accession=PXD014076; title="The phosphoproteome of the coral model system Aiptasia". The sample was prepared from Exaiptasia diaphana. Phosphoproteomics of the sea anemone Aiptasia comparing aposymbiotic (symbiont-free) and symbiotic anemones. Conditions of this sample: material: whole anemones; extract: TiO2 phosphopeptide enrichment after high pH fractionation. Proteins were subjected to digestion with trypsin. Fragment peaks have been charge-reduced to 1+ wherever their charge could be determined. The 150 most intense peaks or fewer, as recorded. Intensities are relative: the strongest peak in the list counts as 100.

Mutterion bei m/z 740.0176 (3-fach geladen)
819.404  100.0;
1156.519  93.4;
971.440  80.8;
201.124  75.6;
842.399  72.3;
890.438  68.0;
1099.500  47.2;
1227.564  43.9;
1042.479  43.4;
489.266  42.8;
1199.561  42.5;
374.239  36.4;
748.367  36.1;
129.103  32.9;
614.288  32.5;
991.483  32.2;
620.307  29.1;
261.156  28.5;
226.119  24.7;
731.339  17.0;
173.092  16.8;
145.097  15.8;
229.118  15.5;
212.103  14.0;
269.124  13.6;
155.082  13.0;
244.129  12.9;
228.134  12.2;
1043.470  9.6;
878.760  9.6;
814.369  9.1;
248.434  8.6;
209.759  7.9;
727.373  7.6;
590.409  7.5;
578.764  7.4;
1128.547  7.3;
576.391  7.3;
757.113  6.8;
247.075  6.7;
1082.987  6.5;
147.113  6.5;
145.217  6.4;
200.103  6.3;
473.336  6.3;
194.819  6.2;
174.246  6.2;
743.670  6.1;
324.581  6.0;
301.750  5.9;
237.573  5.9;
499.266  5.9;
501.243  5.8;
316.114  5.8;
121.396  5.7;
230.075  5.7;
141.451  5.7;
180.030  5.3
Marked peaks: 147.113 y1 +K, 261.156 y2 +N, 374.239 y3 +L, 489.266 y4 +D, 620.307 y5 +M, 748.367 y6 +Q, 819.404 y7 +A, 890.438 y8 +A, 991.483 y9 +T, 229.118 b2 +DL, 614.288 b5 +NDR, 727.373 b6 +L, 842.399 b7 +D, 971.440 b8 +E, 1042.479 b9 +A, 1099.500 b10 +G, 1156.519 b11 +G, 578.764 b11^2+, 1227.564 b12 +A, 129.103 y1-H2O, 244.129 y2-NH3, 731.339 y6-NH3, 201.124 a2, 1199.561 a12, 145.097 AT-CO internal, 155.082 AT-H2O internal, 173.092 AT internal, 200.103 AQ internal, 228.134 LN internal, 230.075 ND internal, 247.075 MD internal, 316.114 DEA internal
Suggested sequence: DLNDRLDEAGGATAAQMDLNK
Conf.: 0.99
Monoisotopic mass: 2217.0332 Da
Intensity explained: 84%
Observed mass: 2217.031 Da